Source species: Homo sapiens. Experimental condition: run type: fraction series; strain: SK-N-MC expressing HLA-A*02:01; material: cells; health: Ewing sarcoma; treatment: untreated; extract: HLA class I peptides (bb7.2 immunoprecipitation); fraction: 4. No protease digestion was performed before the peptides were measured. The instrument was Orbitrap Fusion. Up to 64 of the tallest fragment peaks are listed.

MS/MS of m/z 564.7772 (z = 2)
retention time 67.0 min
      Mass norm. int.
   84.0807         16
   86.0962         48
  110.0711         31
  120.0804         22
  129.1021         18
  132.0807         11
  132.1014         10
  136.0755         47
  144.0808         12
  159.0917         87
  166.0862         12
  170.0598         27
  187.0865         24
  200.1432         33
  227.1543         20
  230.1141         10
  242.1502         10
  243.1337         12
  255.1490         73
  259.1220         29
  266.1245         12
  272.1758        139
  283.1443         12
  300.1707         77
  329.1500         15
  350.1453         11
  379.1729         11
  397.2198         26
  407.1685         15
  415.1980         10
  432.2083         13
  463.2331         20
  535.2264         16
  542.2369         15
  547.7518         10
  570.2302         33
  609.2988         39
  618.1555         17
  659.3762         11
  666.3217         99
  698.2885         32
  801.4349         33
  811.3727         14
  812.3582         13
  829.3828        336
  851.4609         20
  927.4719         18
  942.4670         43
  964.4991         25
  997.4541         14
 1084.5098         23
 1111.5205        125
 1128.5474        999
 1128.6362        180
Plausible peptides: {"WLYGPDHQL": "99%"}
Cleavages seen: 6 of 8
Protein: Branched-chain-amino-acid aminotransferase, mitochondrial (BCAT2, O15382)
Location: 254-262
Assigned peaks: 86.10 [Imm-L/I]; 110.07 [Imm-H]; 132.10 [y1]; 136.08 [Imm-Y]; 159.09 [Imm-W]; 242.15 [y2-H2O]; 243.13 [y2-NH3]; 272.18 [a2]; 300.17 [b2]; 350.15 [PDH internal]; 397.22 [y3]; 407.17 [GPDH internal]; 415.20 [y7++]; 463.23 [b3]; 609.30 [y5]; 666.32 [y6]; 811.37 [y7-H2O]; 812.36 [y7-NH3]; 829.38 [y7]; 942.47 [y8]; 997.45 [b8]; 1128.55 [parent]